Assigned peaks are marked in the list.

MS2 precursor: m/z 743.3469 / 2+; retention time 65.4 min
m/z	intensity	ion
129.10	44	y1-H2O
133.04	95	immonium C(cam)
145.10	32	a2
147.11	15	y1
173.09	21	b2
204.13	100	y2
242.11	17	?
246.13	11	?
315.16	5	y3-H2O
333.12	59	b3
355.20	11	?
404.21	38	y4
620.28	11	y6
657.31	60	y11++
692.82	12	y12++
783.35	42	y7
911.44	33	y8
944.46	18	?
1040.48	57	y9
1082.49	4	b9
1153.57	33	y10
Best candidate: TAC[Carbamidomethyl]IEKYTDAEGK
Assignment confidence: confident, 99%
Other contenders: none found
Modified residues: carbamidomethylation on C3 | Molecular formula: C62H100N16O24S | Explained intensity: 92% | Bonds covered: 10 of 12 | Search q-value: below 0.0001 | Observed mass: 1484.679 Da

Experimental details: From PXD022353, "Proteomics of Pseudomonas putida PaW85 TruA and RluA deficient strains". In terms of species, the sample is from Pseudomonas putida KT2440. Proteolytic enzyme: trypsin. MS/MS acquired on LTQ Orbitrap XL.